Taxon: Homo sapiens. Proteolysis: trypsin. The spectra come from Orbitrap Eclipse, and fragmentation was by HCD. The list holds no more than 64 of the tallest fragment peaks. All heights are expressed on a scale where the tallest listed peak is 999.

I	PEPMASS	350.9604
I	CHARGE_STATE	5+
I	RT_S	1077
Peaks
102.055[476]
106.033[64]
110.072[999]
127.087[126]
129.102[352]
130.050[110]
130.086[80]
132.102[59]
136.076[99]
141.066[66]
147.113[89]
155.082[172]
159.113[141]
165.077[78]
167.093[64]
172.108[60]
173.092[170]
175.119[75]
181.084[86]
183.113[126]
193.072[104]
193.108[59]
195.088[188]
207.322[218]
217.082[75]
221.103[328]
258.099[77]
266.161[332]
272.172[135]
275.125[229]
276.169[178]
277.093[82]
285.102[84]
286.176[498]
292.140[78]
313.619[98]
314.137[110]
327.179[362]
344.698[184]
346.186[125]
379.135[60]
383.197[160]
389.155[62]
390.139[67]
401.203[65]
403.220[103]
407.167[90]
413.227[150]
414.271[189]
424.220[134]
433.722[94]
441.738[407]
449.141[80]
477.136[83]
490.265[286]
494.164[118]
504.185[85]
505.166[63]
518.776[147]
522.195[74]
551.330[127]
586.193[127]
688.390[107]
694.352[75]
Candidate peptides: {"M[Oxidation]HEGDEGPGHHHKPGL": "95%"}
Modifications: oxidation on M1
Share of listed intensity explained: 64%
Bond coverage: 11 of 15
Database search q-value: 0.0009
Organism: Homo sapiens
Measured neutral mass: 1749.766 Da
Cleavage: one end was not made by the enzyme
Order not fixed by the main ion series: M1-H2, E3-D5, P14-G15
Marked peaks:
102.06: imm(E)
110.07: imm(H)
127.09: GP-CO internal
132.10: y(1)
155.08: GP internal
167.09: GH-CO internal
195.09: GH internal
221.10: b(2)-CH4SO
266.16: HK internal
275.13: HH internal
276.17: y(5)^2
285.10: b(2)
286.18: y(3)
292.14: PGH internal
327.18: y(9)^3
344.70: y(6)^2
346.19: y(10)^3
403.22: HHK internal
407.17: b(4)-CH4SO
413.23: y(7)^2
414.27: y(4)
441.74: y(8)^2
490.27: y(9)^2
518.78: y(10)^2
522.20: b(5)-CH4SO
551.33: y(5)
586.19: b(5)
688.39: y(6)
694.35: PGHHHK internal